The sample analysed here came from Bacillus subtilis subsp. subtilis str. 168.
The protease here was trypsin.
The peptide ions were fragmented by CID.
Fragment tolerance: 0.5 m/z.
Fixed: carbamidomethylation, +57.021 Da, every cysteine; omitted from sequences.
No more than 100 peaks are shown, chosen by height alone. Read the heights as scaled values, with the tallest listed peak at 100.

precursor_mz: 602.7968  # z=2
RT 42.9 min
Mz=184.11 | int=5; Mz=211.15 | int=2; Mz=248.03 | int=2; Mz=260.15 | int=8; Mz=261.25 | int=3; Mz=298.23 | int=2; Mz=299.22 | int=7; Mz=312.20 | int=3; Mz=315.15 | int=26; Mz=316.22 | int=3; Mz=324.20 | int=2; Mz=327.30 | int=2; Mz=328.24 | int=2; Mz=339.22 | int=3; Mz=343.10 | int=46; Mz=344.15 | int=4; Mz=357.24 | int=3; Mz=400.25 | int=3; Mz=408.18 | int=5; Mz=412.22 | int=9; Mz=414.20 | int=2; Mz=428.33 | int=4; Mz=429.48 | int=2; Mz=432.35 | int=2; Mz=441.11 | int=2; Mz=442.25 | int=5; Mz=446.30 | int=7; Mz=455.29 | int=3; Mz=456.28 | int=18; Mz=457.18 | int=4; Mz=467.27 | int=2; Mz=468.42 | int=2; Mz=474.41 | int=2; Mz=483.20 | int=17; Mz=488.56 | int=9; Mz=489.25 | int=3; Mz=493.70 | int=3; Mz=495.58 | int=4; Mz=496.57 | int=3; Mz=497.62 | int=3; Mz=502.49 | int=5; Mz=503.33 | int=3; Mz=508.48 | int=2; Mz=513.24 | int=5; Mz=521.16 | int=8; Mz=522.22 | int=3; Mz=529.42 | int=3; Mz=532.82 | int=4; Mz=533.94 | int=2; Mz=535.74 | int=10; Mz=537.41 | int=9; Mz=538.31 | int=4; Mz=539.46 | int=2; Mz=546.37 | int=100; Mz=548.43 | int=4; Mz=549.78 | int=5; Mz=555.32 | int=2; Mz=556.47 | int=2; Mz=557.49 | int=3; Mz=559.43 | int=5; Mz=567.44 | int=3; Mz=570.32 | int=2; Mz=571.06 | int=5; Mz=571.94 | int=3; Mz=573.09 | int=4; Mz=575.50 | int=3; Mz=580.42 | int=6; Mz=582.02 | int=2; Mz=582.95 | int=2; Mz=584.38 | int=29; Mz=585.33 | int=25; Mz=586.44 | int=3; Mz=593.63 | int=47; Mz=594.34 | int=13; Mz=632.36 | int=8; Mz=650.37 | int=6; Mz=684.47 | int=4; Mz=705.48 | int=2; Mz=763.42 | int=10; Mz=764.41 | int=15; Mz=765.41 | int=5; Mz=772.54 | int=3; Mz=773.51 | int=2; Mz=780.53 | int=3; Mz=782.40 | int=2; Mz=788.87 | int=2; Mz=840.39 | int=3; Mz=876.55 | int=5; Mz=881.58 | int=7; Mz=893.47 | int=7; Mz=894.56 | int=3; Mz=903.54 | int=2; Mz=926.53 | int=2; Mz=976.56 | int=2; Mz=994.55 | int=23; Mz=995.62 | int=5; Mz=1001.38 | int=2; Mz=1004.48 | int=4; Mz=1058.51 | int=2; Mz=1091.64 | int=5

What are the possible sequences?
LPTENELCTK [99%]

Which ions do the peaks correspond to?
y3: 408.18
y4: 521.16
y5: 650.37
y6: 764.41
y7: 893.47
y8: 994.55
y9: 1091.64
y9^2: 546.37
b2: 211.15
b3: 312.20
b5: 555.32
b6: 684.47
b9: 1058.51
y5-H2O: 632.36
y8-H2O: 976.56
b5-H2O or y9-H2O^2: 537.41
p-H2O^2: 593.63
y4 M+1: 522.22
y6 M+1: 765.41
y7 M+1: 894.56
y8 M+1: 995.62